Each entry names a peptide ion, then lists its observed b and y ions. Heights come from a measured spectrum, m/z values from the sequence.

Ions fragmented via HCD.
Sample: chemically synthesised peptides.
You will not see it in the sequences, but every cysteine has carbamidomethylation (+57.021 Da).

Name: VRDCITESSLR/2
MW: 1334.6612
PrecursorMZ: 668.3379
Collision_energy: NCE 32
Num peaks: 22
175.119 100 y1
256.177 28 b2
288.203 12 y2
371.204 46 b3
373.187 3 b6++
375.235 10 y3
437.708 2 b7++
462.267 85 y4
481.224 2 b8++
531.234 10 b4
591.310 15 y5
618.804 12 y10++
644.318 23 b5
692.357 61 y6
745.366 15 b6
805.441 26 y7
874.409 64 b7
961.441 20 b8
965.472 50 y8
1048.473 41 b9
1080.499 93 y9
1161.557 29 b10

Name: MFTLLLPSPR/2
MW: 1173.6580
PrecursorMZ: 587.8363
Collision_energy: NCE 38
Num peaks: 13
175.119 5 y1
272.172 9 y2
279.116 27 b2
359.204 4 y3
380.164 24 b3
456.257 100 y4
493.248 2 b4
569.341 64 y5
606.332 1 b5
682.425 76 y6
795.509 35 y7
896.556 63 y8
1043.625 10 y9

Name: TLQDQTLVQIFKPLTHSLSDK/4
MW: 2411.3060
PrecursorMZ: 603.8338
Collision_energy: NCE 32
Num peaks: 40
147.113 20 y1
215.139 71 b2
262.140 3 y2
343.198 8 b3
343.677 13 y6++
349.172 11 y3
394.201 3 y7++
458.225 9 b4
462.256 7 y4
462.598 3 y12+++
499.269 44 y9++
505.284 9 y13+++
538.307 19 y14+++
549.288 25 y5
563.317 24 y10++
576.001 5 y15+++
586.283 11 b5
609.684 7 y16+++
636.851 21 y11++
686.347 14 y6
687.331 12 b6
690.713 3 y18+++
693.393 31 y12++
708.398 3 b12++
733.399 8 y19+++
757.422 61 y13++
787.394 13 y7
800.415 5 b7
806.956 68 y14++
863.499 34 y15++
863.991 34 b15++
900.479 4 y8
914.022 49 y16++
978.052 10 y17++
997.531 100 y9
1027.542 3 b9
1035.565 8 y18++
1125.626 11 y10
1272.695 16 y11
1385.779 5 y12